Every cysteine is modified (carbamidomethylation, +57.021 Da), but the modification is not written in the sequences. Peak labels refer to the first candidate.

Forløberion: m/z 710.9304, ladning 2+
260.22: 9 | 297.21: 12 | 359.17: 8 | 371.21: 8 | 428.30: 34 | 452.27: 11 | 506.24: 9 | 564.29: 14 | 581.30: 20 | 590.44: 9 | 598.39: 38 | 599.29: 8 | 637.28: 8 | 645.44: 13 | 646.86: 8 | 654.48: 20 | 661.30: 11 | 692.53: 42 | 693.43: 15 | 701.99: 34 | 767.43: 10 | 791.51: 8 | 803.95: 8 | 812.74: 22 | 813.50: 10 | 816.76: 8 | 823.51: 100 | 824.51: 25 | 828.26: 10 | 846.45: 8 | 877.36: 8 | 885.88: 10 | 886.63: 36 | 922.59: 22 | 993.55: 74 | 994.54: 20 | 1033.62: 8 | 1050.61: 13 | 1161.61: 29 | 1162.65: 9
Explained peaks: 260.22 y2+; 428.30 y4+; 598.39 y6+; 823.51 y8+; 922.59 y9+; 1050.61 y10+; 590.44 y11++; 646.86 y12++; 371.21 b4+; 993.55 b10+; 1161.61 b12+; 645.44 b13++; 1033.62 y10-NH3+; 581.30 b6-NH3+ or y6-NH3+; 701.99 prec-H2O++; 599.29 y6+ isotope; 824.51 y8+ isotope; 994.54 b10+ isotope
Peptide matches:
1. AGLEQVPKGLPAKL - 99%
Calculated mass: 1419.8449 Da; Error: +0.9 ppm; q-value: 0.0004; Species: Homo sapiens; Observed mass: 1419.846 Da; Residues the ladder does not order: A1-G2, P7-K8, G9-L10, P11-A12

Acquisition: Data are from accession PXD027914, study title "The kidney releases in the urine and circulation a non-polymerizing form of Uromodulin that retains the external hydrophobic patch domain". Taxonomy: Homo sapiens. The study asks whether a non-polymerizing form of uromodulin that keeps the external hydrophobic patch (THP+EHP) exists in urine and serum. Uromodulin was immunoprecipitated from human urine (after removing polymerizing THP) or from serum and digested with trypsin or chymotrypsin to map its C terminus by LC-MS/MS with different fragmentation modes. Experimental condition: method: Orbitrap Fusion Lumos, chymotrypsin digest, CID. Proteolysis: chymotrypsin. The fragments were produced by CID. Expect fragment mass errors of up to 0.5 m/z.